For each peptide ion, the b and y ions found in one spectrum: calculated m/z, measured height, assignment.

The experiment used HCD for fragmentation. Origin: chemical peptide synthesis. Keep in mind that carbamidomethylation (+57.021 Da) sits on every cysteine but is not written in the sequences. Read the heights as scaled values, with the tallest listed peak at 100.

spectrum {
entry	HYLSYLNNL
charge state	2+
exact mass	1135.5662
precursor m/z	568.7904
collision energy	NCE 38
# mass/charge	int	annotation
132.102	12.0	y1
246.145	10.0	y2
301.130	100.0	b2
414.214	35.0	b3
501.246	41.0	b4
664.309	40.0	b5
777.393	18.0	b6
891.436	8.0	b7
}

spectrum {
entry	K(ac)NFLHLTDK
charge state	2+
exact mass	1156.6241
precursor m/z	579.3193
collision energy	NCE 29
# mass/charge	int	annotation
147.113	37.0	y1
262.140	29.0	y2
285.156	67.0	b2
363.187	51.0	y3
432.224	54.0	b3
437.245	3.0	y7++
476.271	48.0	y4
494.267	3.0	y8++
506.267	11.0	b8++
545.308	12.0	b4
613.330	61.0	y5
682.367	29.0	b5
726.414	49.0	y6
795.451	23.0	b6
873.483	100.0	y7
896.499	17.0	b7
987.526	43.0	y8
1011.526	35.0	b8
}

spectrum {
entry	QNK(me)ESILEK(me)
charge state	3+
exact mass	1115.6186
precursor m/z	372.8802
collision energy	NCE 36
# mass/charge	int	annotation
161.128	100.0	y1
202.131	2.0	y3++
290.171	70.0	y2
385.219	2.0	b3
403.255	88.0	y3
437.766	3.0	y7++
494.787	3.0	y8++
514.262	4.0	b4
516.339	11.0	y4
601.294	8.0	b5
603.371	9.0	y5
732.414	5.0	y6
}

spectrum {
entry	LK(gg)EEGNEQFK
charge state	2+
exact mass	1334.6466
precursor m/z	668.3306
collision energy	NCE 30
# mass/charge	int	annotation
147.113	18.0	y1
294.181	27.0	y2
356.229	22.0	b2
422.240	11.0	y3
457.714	3.0	b7++
485.272	13.0	b3
551.282	6.0	y4
611.789	52.0	y9++
614.314	5.0	b4
665.325	5.0	y5
722.347	26.0	y6
785.379	5.0	b6
851.389	31.0	y7
914.421	7.0	b7
980.432	100.0	y8
1042.480	11.0	b8
1189.548	5.0	b9
1222.570	7.0	y9
}

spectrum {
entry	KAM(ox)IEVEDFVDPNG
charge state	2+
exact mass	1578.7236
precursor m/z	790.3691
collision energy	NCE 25
# mass/charge	int	annotation
190.082	5.0	y2
287.135	100.0	y3
402.162	33.0	y4
460.259	3.0	b4
501.230	3.0	y5
540.258	3.0	b9++
589.301	4.0	b5
589.792	1.0	b10++
648.299	2.0	y6
688.370	8.0	b6
695.832	3.0	b12++
817.412	6.0	b7
892.368	1.0	y8
932.439	10.0	b8
1079.508	10.0	b9
1178.576	23.0	b10
1293.603	42.0	b11
}

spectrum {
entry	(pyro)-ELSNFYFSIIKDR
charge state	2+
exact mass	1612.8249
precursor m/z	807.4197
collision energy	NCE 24
# mass/charge	int	annotation
175.119	27.0	y1
225.123	2.0	b2
290.146	18.0	y2
312.155	2.0	b3
418.241	33.0	y3
426.198	31.0	b4
439.758	3.0	y7++
521.290	11.0	y8++
531.325	32.0	y4
573.267	100.0	b5
594.824	18.0	y9++
644.409	13.0	y5
651.846	16.0	y10++
695.362	23.0	y11++
731.441	57.0	y6
736.330	33.0	b6
878.509	73.0	y7
883.398	12.0	b7
970.430	4.0	b8
1041.573	67.0	y8
1188.641	12.0	y9
1439.721	14.0	b12
}

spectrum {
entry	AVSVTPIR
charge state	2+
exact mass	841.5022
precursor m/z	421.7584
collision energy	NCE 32
# mass/charge	int	annotation
171.113	21.0	b2
175.119	7.0	y1
243.655	1.0	y4++
258.145	4.0	b3
385.256	14.0	y3
486.303	28.0	y4
585.372	12.0	y5
672.404	100.0	y6
}

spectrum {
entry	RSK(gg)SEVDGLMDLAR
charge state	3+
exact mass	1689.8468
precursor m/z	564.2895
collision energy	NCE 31
# mass/charge	int	annotation
175.119	7.0	y1
246.156	5.0	y2
287.159	1.0	b4++
303.157	4.0	y5++
351.680	8.0	b5++
359.240	24.0	y3
359.699	3.0	y6++
401.214	10.0	b6++
458.728	9.0	b7++
474.267	50.0	y4
486.278	4.0	b3
487.239	4.0	b8++
543.781	7.0	b9++
573.310	5.0	b4
605.308	100.0	y5
702.353	35.0	b5
718.392	13.0	y6
775.413	45.0	y7
801.421	13.0	b6
890.440	51.0	y8
916.448	11.0	b7
973.470	20.0	b8
989.508	8.0	y9
1086.554	6.0	b9
}

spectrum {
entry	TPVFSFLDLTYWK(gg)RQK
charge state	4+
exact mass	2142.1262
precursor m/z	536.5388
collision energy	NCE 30
# mass/charge	int	annotation
147.113	2.0	y1
199.108	2.0	b2
298.176	4.0	b3
430.248	8.0	y5++
431.272	3.0	y3
445.245	6.0	b4
488.937	2.0	y10+++
511.780	19.0	y6++
532.277	15.0	b5
562.304	47.0	y7++
618.846	36.0	y8++
673.410	4.0	y4
676.359	100.0	y9++
679.345	21.0	b6
732.902	23.0	y10++
792.429	3.0	b7
806.436	2.0	y11++
859.490	7.0	y5
907.456	7.0	b8
1022.553	4.0	y6
1123.601	2.0	y7
}

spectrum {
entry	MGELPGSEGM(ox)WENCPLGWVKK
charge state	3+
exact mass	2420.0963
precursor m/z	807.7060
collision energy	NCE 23
# mass/charge	int	annotation
189.069	5.0	b2
275.208	1.0	y2
318.112	33.0	b3
431.196	16.0	b4
810.887	2.0	y13++
827.514	2.0	y7
918.924	1.0	y15++
947.435	4.0	y16++
995.961	100.0	y17++
1052.503	7.0	y18++
1117.024	2.0	y19++
1145.535	7.0	y20++
}

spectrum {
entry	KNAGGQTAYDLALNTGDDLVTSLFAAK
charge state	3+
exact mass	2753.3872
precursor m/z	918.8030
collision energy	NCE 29
# mass/charge	int	annotation
147.113	15.0	y1
218.150	22.0	y2
243.145	3.0	b2
289.187	36.0	y3
314.182	6.0	b3
364.688	3.0	b8++
371.204	4.0	b4
428.225	4.0	b5
436.255	40.0	y4
446.220	4.0	b9++
503.733	38.0	b10++
549.340	14.0	y5
556.284	15.0	b6
560.275	25.0	b11++
595.794	32.0	b12++
636.372	35.0	y6
652.336	9.0	b13++
657.331	15.0	b7
669.351	4.0	y13++
709.357	7.0	b14++
726.372	4.0	y14++
728.369	34.0	b8
737.419	100.0	y7
759.881	20.0	b15++
782.914	3.0	y15++
836.488	66.0	y8
874.975	2.0	y17++
891.432	20.0	b9
903.419	9.0	b18++
949.572	24.0	y9
959.961	3.0	b19++
1006.459	69.0	b10
1009.495	3.0	b20++
1064.599	24.0	y10
1103.535	3.0	b22++
1119.543	30.0	b11
1160.077	2.0	b23++
1179.626	24.0	y11
1190.580	83.0	b12
1236.647	75.0	y12
1303.664	42.0	b13
1304.648	23.0	b26++
1337.695	36.0	y13
1417.707	11.0	b14
1451.738	40.0	y14
1518.755	2.0	b15
1564.822	12.0	y15
1635.859	5.0	y16
}

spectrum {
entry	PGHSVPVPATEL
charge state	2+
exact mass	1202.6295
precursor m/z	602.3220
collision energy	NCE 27
# mass/charge	int	annotation
132.102	14.0	y1
155.081	1.0	b2
261.145	9.0	y2
292.140	5.0	b3
337.685	3.0	b7++
362.192	16.0	y3
379.172	7.0	b4
386.211	10.0	b8++
421.730	15.0	b9++
433.229	3.0	y4
472.253	17.0	b10++
478.241	51.0	b5
530.282	99.0	y5
536.775	22.0	b11++
575.294	8.0	b6
629.350	2.0	y6
674.362	100.0	b7
726.403	19.0	y7
771.415	3.0	b8
825.472	2.0	y8
842.452	23.0	b9
943.500	19.0	b10
1072.542	10.0	b11
}

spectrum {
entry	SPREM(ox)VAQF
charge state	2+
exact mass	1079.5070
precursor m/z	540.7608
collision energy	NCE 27
# mass/charge	int	annotation
166.086	49.0	y1
294.145	34.0	y2
309.139	19.0	b5++
341.193	3.0	b3
358.673	56.0	b6++
365.182	7.0	y3
394.192	58.0	b7++
458.221	38.0	b8++
470.236	3.0	b4
497.245	1.0	y8++
617.271	27.0	b5
716.340	64.0	b6
787.377	100.0	b7
915.435	40.0	b8
}

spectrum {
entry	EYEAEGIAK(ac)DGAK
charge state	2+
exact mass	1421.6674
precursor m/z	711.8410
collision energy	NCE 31
# mass/charge	int	annotation
147.113	4.0	y1
218.150	2.0	y2
275.171	20.0	y3
293.113	28.0	b2
390.198	23.0	y4
422.156	15.0	b3
493.193	5.0	b4
560.304	27.0	y5
622.235	2.0	b5
631.341	78.0	y6
679.257	2.0	b6
744.425	18.0	y7
792.341	1.0	b7
801.446	100.0	y8
930.489	47.0	y9
1001.526	51.0	y10
1130.569	28.0	y11
}